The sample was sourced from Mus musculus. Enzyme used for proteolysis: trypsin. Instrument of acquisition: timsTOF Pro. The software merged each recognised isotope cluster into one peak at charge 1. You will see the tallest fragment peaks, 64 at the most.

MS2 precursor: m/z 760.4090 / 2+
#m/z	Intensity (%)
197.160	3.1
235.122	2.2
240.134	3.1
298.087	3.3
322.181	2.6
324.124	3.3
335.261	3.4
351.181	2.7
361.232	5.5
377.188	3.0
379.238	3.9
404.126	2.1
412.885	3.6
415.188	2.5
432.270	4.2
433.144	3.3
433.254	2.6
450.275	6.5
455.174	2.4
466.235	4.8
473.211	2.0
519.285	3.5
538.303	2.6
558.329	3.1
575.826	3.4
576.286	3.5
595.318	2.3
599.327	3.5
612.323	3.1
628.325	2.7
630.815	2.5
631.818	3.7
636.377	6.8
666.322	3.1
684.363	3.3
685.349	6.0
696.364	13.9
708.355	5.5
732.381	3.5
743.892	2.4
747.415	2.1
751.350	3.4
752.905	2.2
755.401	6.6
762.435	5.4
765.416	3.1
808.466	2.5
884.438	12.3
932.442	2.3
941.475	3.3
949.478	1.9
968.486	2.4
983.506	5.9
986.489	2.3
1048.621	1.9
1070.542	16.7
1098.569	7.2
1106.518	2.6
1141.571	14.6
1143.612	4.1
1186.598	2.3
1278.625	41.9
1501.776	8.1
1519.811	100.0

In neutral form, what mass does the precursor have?
Using (m/z − 1.00728) × 2, the mass is 1518.803 Da.

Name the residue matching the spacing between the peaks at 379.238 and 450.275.
A residue mass of 71.037, that of alanine (A), matches the observed gap of 71.037.

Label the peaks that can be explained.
{"b(3)-H2O+": 361.232, "b(3)+": 379.238, "b(4)-H2O+": 432.270, "b(4)-NH3+": 433.254, "b(4)+": 450.275, "y(3)-NH3+": 455.174, "y(11)-H2O++": 630.815, "b(6)+": 636.377, "y(5)+": 684.363, "y(12)++": 696.364, "b(7)-H2O+": 747.415, "y(6)+": 755.401, "b(7)+": 765.416, "y(7)+": 884.438, "y(8)+": 983.506, "b(10)+": 1048.621, "y(9)+": 1070.542, "y(10)+": 1141.571, "y(11)+": 1278.625, "prec+": 1519.811}

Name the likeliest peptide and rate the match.
KLHASVEALVC(cam)HR 0.99

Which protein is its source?
Sorting nexin-2 (Snx2, Q9CWK8), residues 322 to 334.

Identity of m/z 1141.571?
m/z 1141.571, ion y(10)+, the last 10 residues (ASVEALVCHR), charge 1+.

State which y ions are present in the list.
y5, y6, y7, y8, y9, y10, y11 and y12.

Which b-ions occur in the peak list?
b3, b4, b6, b7 and b10.